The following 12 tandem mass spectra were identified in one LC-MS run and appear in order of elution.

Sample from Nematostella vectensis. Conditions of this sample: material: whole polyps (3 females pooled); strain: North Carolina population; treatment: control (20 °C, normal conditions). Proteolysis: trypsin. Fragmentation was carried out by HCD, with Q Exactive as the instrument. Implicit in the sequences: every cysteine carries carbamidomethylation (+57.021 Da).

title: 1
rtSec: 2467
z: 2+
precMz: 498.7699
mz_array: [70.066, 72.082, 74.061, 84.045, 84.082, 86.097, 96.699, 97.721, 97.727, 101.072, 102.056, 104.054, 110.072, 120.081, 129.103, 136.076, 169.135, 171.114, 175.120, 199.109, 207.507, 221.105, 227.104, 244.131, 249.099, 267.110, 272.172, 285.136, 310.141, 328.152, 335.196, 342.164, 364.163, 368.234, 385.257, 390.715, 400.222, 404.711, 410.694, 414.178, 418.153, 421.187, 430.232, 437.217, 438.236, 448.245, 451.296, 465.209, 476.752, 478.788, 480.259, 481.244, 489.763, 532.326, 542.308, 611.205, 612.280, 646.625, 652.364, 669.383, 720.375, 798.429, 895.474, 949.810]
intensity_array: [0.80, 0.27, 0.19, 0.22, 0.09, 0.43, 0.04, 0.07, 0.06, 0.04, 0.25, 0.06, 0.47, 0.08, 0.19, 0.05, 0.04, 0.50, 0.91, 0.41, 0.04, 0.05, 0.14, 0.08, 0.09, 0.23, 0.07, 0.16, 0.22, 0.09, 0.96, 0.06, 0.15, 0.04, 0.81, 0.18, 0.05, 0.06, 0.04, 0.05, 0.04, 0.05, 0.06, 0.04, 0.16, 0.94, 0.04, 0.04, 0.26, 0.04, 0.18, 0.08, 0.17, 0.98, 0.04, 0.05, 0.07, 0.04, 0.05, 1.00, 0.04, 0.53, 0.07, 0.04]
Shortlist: {"TPEHFPIR": "99%"}
Theoretical neutral mass: 995.5189 Da
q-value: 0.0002
Species: Nematostella vectensis
Precursor neutral mass: 995.525 Da
Marked peaks:
175.120 → y_1
385.257 → y_3
532.326 → y_4
669.383 → y_5
335.196 → y_5^2
798.429 → y_6
895.474 → y_7
448.245 → y_7^2
199.109 → b_2
328.152 → b_3
465.209 → b_4
612.280 → b_5
368.234 → y_3-17
652.364 → y_5-17
390.715 → y_6-18^2
310.141 → b_3-18
74.061 → a_1
171.114 → a_2
437.217 → a_4
489.763 → p-18^2
227.104 → internal PE
249.099 → internal EH-18
267.110 → internal EH
285.136 → internal HF
364.163 → internal PEH
414.178 → internal EHF
70.066 → immonium P
84.045 → immonium E-18
86.097 → immonium L/I
102.056 → immonium E
110.072 → immonium H
120.081 → immonium F

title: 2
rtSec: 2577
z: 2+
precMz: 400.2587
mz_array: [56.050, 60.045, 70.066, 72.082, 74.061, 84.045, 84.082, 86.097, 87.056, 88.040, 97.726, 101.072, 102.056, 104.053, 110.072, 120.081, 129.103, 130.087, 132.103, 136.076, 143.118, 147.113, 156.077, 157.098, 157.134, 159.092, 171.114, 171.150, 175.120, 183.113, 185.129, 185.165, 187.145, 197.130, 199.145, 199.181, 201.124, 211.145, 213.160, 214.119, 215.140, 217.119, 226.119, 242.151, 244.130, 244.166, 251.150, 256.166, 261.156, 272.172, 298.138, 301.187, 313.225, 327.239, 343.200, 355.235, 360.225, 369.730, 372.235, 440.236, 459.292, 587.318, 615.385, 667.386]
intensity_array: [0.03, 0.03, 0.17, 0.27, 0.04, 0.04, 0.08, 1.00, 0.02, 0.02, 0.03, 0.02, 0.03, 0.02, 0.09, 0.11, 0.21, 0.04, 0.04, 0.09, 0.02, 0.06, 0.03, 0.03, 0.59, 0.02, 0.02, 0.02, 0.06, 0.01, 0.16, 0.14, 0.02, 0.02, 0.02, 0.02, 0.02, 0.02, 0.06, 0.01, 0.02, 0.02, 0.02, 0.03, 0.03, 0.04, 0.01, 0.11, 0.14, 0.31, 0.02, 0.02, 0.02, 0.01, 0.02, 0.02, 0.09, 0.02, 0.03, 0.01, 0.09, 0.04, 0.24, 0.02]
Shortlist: {"ALGVVVNK": "99%"}
Theoretical neutral mass: 798.4963 Da
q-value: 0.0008
Species: Nematostella vectensis
Precursor neutral mass: 798.503 Da
Marked peaks:
147.113 → y_1
261.156 → y_2
360.225 → y_3
459.292 → y_4
615.385 → y_6
185.129 → b_2
242.151 → b_3
129.103 → y_1-18
130.087 → y_1-17
244.130 → y_2-17
343.200 → y_3-17
157.134 → a_2
143.118 → internal LG-28
157.098 → internal GV
171.114 → internal LG
171.150 → internal VV-28
199.145 → internal VV
214.119 → internal VN
256.166 → internal GVV
355.235 → internal GVVV
72.082 → immonium V
84.082 → immonium K-17
86.097 → immonium L/I
87.056 → immonium N

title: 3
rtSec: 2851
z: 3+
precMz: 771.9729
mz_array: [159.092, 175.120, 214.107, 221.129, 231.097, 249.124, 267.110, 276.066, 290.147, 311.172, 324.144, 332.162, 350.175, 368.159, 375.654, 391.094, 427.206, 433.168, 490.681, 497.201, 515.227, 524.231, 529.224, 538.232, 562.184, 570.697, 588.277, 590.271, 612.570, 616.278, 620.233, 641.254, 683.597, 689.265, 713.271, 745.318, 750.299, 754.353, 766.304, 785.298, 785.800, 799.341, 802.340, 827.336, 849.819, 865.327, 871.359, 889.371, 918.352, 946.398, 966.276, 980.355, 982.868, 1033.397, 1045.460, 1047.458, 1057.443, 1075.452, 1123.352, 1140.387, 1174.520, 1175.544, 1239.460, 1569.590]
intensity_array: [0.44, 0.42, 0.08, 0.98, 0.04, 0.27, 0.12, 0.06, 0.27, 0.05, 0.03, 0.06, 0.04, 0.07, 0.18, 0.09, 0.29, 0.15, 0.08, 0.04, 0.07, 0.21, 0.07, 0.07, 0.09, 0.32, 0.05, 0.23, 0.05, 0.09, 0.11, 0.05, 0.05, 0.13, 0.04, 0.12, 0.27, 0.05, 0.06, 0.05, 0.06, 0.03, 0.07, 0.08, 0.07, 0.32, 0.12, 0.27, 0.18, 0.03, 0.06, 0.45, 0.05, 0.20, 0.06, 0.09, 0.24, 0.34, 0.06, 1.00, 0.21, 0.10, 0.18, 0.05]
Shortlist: {"TFTEHEGSWVCDDCYHDR": "99%"}
Theoretical neutral mass: 2312.8851 Da
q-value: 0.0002
Species: Nematostella vectensis
Precursor neutral mass: 2312.897 Da
Marked peaks:
175.120 → y_1
290.147 → y_2
427.206 → y_3
214.107 → y_3^2
590.271 → y_4
750.299 → y_5
375.654 → y_5^2
865.327 → y_6
433.168 → y_6^2
980.355 → y_7
490.681 → y_7^2
1140.387 → y_8
570.697 → y_8^2
1239.460 → y_9
620.233 → y_9^2
713.271 → y_10^2
1569.590 → y_12
785.298 → y_12^2
849.819 → y_13^2
918.352 → y_14^2
982.868 → y_15^2
1033.397 → y_16^2
689.265 → y_16^3
249.124 → b_2
350.175 → b_3
616.278 → b_5
745.318 → b_6
802.340 → b_7
889.371 → b_8
1075.452 → b_9
538.232 → b_9^2
1174.520 → b_10
1123.352 → y_8-17
562.184 → y_8-17^2
332.162 → b_3-18
871.359 → b_8-18
1057.443 → b_9-18
529.224 → b_9-18^2
221.129 → a_2
588.277 → a_5
1047.458 → a_9
766.304 → p-17^3
231.097 → internal TE
267.110 → internal EH
276.066 → internal CD
368.159 → internal TEH
391.094 → internal CDD
497.201 → internal TEHE
515.227 → internal FTEH
159.092 → immonium W
785.800 → y_12^2 isotope

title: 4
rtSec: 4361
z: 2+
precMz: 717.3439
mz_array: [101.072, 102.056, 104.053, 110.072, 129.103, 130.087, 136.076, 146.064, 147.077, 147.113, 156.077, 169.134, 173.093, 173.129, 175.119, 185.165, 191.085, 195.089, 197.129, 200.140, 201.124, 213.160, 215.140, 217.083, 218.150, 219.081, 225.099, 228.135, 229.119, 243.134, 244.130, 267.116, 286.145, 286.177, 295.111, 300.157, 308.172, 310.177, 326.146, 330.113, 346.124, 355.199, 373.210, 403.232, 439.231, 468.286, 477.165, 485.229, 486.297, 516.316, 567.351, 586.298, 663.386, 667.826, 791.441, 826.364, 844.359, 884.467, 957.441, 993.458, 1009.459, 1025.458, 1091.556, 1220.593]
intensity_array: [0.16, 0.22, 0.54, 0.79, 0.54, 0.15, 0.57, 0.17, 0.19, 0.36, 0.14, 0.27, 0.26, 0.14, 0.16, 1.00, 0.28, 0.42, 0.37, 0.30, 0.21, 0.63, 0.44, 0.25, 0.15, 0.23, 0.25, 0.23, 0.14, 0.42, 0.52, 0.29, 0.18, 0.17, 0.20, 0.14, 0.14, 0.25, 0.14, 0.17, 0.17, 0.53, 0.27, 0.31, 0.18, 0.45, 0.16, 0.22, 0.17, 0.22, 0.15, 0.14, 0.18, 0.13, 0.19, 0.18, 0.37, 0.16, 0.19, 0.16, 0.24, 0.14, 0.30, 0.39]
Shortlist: {"HGIEADGIEAMYK": "90%"}
Theoretical neutral mass: 1432.6657 Da
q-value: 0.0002
Species: Nematostella vectensis
Precursor neutral mass: 1432.673 Da
Marked peaks:
147.113 → y_1
310.177 → y_2
195.089 → b_2
308.172 → b_3
993.458 → b_10
129.103 → y_1-18
130.087 → y_1-17
102.056 → immonium E
104.053 → immonium M
110.072 → immonium H
136.076 → immonium Y

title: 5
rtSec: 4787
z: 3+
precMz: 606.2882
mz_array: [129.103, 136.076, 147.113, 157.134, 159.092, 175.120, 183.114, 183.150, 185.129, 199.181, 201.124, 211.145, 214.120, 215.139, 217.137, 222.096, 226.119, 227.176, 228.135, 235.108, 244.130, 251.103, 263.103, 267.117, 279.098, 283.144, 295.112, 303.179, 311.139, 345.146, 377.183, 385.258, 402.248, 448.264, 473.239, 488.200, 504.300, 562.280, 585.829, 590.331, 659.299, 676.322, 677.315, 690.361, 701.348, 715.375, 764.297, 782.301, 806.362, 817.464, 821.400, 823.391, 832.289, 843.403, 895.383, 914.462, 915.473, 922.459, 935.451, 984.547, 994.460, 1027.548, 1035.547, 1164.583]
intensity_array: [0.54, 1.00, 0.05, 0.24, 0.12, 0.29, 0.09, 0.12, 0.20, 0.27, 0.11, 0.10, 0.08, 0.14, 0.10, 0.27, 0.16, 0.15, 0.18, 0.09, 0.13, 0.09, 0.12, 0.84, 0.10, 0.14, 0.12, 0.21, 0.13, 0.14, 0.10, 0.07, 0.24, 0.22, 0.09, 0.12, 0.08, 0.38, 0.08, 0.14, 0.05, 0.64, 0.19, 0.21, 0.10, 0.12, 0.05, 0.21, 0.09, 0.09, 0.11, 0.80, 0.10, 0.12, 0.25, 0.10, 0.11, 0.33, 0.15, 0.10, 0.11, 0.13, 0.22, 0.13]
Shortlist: {"MYDDKEIVFNCVQR": "99%"}
Theoretical neutral mass: 1815.8284 Da
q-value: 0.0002
Species: Nematostella vectensis
Precursor neutral mass: 1815.843 Da
Marked peaks:
175.120 → y_1
303.179 → y_2
402.248 → y_3
562.280 → y_4
676.322 → y_5
823.391 → y_6
922.459 → y_7
1035.547 → y_8
1164.583 → y_9
843.403 → y_13^2
295.112 → b_2
782.301 → b_6
895.383 → b_7
994.460 → b_8
659.299 → y_5-17
806.362 → y_6-17
764.297 → b_6-18
267.117 → a_2
228.135 → internal VQ
244.130 → internal DK
251.103 → internal YD-28
279.098 → internal YD
488.200 → internal DDKE
136.076 → immonium Y

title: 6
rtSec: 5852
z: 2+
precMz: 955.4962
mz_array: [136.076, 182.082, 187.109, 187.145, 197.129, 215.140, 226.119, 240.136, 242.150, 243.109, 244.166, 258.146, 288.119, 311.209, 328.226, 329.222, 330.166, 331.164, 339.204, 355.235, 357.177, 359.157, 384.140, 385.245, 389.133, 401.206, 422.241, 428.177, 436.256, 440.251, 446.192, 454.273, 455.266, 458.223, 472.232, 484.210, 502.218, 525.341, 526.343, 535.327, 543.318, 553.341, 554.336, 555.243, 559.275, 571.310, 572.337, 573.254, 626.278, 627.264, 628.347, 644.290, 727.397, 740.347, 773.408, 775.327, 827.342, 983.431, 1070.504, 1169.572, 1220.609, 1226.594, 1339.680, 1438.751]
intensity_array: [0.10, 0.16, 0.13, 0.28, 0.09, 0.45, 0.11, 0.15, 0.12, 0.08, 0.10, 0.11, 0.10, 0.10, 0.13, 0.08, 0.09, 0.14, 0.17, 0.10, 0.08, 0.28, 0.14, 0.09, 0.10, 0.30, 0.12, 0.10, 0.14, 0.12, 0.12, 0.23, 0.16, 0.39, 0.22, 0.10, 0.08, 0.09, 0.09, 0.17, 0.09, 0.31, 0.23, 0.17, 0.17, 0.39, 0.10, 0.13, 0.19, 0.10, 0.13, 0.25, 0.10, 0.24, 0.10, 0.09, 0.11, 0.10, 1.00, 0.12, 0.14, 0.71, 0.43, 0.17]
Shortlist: {"ITDAAVIGVPDDEAGELPK": "99%"}
Theoretical neutral mass: 1908.9680 Da
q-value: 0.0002
Species: Nematostella vectensis
Precursor neutral mass: 1908.978 Da
Marked peaks:
244.166 → y_2
543.318 → y_5
1070.504 → y_10
1169.572 → y_11
1226.594 → y_12
1339.680 → y_13
1438.751 → y_14
215.140 → b_2
330.166 → b_3
401.206 → b_4
571.310 → b_6
197.129 → b_2-18
187.145 → a_2
242.150 → internal AAV
288.119 → internal TDA
355.235 → internal AAVI
357.177 → internal DAAV
359.157 → internal TDAA

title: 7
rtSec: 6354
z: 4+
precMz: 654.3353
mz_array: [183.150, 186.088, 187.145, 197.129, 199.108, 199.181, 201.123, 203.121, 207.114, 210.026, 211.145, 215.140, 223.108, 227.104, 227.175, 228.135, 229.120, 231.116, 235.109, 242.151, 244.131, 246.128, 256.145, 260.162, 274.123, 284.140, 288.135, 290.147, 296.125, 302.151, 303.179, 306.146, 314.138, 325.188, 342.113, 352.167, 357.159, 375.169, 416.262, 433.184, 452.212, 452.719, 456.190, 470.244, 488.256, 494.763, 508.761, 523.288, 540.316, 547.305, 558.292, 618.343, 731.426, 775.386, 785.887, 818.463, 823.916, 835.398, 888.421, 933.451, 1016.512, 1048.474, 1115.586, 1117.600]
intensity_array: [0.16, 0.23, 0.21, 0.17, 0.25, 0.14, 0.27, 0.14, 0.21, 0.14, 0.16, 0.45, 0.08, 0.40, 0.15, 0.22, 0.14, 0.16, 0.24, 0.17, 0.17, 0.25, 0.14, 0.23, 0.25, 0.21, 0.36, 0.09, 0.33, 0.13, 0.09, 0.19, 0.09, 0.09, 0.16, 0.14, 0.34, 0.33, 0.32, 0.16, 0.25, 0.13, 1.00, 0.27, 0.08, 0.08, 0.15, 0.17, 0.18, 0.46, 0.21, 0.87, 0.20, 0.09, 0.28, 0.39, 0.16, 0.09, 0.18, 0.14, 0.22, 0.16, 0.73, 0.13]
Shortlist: {"IGLCHGHQIVPWGDPESLAMLQR": "90%"}
Theoretical neutral mass: 2613.2944 Da
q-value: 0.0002
Species: Nematostella vectensis
Precursor neutral mass: 2613.312 Da
Marked peaks:
303.179 → y_2
416.262 → y_3
547.305 → y_4
618.343 → y_5
731.426 → y_6
818.463 → y_7
452.212 → b_8^2
1016.512 → b_9
508.761 → b_9^2
1115.586 → b_10
558.292 → b_10^2
785.887 → b_14^2
933.451 → b_17-18^2
296.125 → internal PES-18
314.138 → internal PES
456.190 → internal PWGD

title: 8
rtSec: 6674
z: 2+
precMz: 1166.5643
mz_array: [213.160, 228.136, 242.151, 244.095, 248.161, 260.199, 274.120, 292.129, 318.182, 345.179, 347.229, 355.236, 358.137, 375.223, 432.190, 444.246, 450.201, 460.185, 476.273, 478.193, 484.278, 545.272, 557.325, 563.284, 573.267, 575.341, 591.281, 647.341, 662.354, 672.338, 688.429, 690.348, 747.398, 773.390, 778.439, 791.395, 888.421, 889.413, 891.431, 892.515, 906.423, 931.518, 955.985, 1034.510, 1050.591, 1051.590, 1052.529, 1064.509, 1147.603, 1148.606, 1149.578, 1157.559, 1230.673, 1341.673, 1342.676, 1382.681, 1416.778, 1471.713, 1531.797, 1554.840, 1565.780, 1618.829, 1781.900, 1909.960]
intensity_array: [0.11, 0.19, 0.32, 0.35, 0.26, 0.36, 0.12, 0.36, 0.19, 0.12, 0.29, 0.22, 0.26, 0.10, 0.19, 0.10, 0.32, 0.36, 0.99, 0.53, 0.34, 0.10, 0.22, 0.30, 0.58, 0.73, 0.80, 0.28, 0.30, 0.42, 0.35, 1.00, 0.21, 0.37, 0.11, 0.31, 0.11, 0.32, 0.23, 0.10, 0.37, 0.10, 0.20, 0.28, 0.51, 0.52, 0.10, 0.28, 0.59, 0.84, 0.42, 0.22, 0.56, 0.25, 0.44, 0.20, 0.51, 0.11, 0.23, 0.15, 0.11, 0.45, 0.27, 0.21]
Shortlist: {"GFSMGAYSDSVGLEAIREDVTK": "99%"}
Theoretical neutral mass: 2331.1053 Da
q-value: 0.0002
Species: Nematostella vectensis
Precursor neutral mass: 2331.114 Da
Marked peaks:
248.161 → y_2
347.229 → y_3
747.398 → y_6
931.518 → y_8
1230.673 → y_11
1416.778 → y_13
1531.797 → y_14
1618.829 → y_15
1781.900 → y_16
1909.960 → y_18
1064.509 → y_20^2
292.129 → b_3
444.246 → y_4-18
274.120 → b_3-18
1157.559 → p-18^2

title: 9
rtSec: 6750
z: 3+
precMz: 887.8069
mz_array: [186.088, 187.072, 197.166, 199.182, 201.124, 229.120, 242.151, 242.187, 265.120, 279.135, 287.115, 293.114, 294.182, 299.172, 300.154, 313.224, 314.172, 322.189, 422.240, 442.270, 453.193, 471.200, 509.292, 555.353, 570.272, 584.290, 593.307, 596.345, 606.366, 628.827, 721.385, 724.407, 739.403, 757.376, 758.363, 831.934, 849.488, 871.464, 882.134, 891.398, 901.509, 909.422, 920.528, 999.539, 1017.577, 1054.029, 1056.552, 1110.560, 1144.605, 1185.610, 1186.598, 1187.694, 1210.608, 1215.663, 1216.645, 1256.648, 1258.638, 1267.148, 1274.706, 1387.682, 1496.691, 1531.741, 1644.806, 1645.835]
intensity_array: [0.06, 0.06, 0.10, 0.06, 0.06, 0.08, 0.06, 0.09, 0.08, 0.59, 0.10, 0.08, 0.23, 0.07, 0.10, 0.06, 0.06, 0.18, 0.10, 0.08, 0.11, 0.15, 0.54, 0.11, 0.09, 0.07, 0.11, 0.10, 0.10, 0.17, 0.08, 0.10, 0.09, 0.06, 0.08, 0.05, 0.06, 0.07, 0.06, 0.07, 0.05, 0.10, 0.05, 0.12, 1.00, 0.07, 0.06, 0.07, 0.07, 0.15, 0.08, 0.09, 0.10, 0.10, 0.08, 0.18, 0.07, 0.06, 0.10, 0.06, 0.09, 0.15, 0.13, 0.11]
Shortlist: {"KLAELSEDLGEAMSGIPAKDAIQFK": "99%"}
Theoretical neutral mass: 2660.3731 Da
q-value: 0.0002
Species: Nematostella vectensis
Precursor neutral mass: 2660.399 Da
Marked peaks:
294.182 → y_2
422.240 → y_3
606.366 → y_5
721.385 → y_6
849.488 → y_7
920.528 → y_8
1017.577 → y_9
509.292 → y_9^2
1187.694 → y_11
1274.706 → y_12
831.934 → y_16^2
1054.029 → y_20^2
1110.560 → y_21^2
1210.608 → y_23^2
1267.148 → y_24^2
242.187 → b_2
313.224 → b_3
442.270 → b_4
555.353 → b_5
999.539 → b_9
1056.552 → b_10
1185.610 → b_11
593.307 → b_11^2
1256.648 → b_12
628.827 → b_12^2
1387.682 → b_13
1531.741 → b_15
1644.806 → b_16
1645.835 → y_16-17
1258.638 → y_24-17^2
584.290 → b_11-18^2
757.376 → b_15-18^2
882.134 → p-17^3
187.072 → internal GE
201.124 → internal LS
229.120 → internal DL
242.151 → internal IQ
300.154 → internal LGE
314.172 → internal LAE
596.345 → internal PAKDAI

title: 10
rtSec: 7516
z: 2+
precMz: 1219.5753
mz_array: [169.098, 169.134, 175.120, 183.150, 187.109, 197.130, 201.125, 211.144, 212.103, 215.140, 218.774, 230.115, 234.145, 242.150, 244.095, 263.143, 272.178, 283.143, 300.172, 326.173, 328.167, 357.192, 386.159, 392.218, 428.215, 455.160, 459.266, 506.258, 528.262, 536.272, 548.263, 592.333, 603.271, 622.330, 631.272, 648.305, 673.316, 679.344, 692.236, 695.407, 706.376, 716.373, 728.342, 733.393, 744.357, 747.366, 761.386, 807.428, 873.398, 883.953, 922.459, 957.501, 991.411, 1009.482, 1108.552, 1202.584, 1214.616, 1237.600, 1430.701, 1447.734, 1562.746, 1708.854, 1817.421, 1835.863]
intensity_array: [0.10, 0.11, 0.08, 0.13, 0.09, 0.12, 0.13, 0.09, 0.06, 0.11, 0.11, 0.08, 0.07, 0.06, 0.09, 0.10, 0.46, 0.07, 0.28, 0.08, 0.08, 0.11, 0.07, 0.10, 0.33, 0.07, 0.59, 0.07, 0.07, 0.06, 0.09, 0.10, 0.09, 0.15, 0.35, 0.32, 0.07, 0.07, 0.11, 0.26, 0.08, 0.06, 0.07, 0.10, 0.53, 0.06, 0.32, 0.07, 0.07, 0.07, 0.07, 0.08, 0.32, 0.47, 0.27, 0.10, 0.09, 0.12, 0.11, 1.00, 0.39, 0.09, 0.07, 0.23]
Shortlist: {"WIGMDCLDPLEVSDTNSGTISK": "99%"}
Theoretical neutral mass: 2437.1141 Da
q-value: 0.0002
Species: Nematostella vectensis
Precursor neutral mass: 2437.136 Da
Marked peaks:
234.145 → y_2
592.333 → y_6
706.376 → y_7
807.428 → y_8
922.459 → y_9
1009.482 → y_10
1108.552 → y_11
1237.600 → y_12
1447.734 → y_14
1562.746 → y_15
1835.863 → y_17
300.172 → b_2
357.192 → b_3
603.271 → b_5
991.411 → b_8
1430.701 → y_14-17
272.178 → a_2
169.098 → internal VS-18
183.150 → internal PL-28
187.109 → internal VS
197.130 → internal TI-18
201.125 → internal IS
211.144 → internal PL
215.140 → internal TI
326.173 → internal LDP

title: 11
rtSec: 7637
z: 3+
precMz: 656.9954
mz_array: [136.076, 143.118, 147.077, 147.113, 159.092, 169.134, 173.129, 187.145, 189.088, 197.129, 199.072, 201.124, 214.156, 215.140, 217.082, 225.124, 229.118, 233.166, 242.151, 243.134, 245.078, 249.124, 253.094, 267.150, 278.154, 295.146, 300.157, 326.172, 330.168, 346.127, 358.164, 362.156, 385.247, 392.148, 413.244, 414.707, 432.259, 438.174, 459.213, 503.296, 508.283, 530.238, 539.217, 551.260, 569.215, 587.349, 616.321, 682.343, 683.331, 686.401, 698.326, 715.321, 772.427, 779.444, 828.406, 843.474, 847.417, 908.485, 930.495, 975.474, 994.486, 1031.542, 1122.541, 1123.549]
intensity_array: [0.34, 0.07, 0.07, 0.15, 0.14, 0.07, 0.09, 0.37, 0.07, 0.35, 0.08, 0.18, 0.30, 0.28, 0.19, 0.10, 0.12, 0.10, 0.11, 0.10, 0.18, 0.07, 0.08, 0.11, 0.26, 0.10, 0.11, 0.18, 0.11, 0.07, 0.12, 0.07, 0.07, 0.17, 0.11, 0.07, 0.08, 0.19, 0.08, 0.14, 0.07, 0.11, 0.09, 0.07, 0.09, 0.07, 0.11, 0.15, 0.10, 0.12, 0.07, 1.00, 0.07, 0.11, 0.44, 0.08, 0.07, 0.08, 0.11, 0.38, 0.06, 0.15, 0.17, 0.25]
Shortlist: {"QLTLDEFFFIGGAHDMK": "99%"}
Theoretical neutral mass: 1967.9451 Da
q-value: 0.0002
Species: Nematostella vectensis
Precursor neutral mass: 1967.964 Da
Marked peaks:
147.113 → y_1
278.154 → y_2
530.238 → y_4
715.321 → y_7
358.164 → y_7^2
828.406 → y_8
414.707 → y_8^2
975.474 → y_9
1122.541 → y_10
242.151 → b_2
847.417 → b_7
994.486 → b_8
225.124 → b_2-17
326.172 → b_3-17
682.343 → b_6-18
683.331 → b_6-17
1123.549 → b_9-18
214.156 → a_2
187.145 → internal LT-28
197.129 → internal LT-18
201.124 → internal LD-28
215.140 → internal LT
217.082 → internal DE-28
229.118 → internal LD
245.078 → internal DE
253.094 → internal HD
267.150 → internal FF-28
295.146 → internal FF
330.168 → internal TLD
392.148 → internal DEF
459.213 → internal TLDE
539.217 → internal DEFF

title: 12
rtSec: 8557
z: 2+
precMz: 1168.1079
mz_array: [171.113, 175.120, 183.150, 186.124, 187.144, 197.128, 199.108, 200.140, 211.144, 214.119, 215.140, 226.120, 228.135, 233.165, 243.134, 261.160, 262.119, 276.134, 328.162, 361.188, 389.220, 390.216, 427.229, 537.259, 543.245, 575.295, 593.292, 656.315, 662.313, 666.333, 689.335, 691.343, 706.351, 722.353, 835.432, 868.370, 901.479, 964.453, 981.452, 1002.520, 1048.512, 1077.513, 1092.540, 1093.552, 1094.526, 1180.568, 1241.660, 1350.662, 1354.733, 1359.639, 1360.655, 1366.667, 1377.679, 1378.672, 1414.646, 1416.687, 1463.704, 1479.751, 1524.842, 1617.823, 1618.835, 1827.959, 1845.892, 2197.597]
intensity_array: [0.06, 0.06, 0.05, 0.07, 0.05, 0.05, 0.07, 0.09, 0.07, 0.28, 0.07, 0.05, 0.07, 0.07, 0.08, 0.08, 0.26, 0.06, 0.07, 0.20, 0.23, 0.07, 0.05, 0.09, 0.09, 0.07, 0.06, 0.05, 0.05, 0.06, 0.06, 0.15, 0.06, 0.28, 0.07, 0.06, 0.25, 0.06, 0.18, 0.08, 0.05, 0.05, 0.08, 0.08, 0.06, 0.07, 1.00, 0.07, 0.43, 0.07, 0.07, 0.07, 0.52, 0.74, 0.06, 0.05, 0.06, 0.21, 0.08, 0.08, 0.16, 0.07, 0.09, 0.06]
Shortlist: {"FNVFGDMGILPAATPIANEMVK": "90%"}
Theoretical neutral mass: 2334.1752 Da
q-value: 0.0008
Species: Nematostella vectensis
Precursor neutral mass: 2334.201 Da
Marked peaks:
691.343 → y_6
901.479 → y_8
1002.520 → y_9
1241.660 → y_12
1354.733 → y_13
1524.842 → y_15
1827.959 → y_18
262.119 → b_2
361.188 → b_3
868.370 → b_8
981.452 → b_9
1094.526 → b_10
1077.513 → b_10-17
1416.687 → b_14-18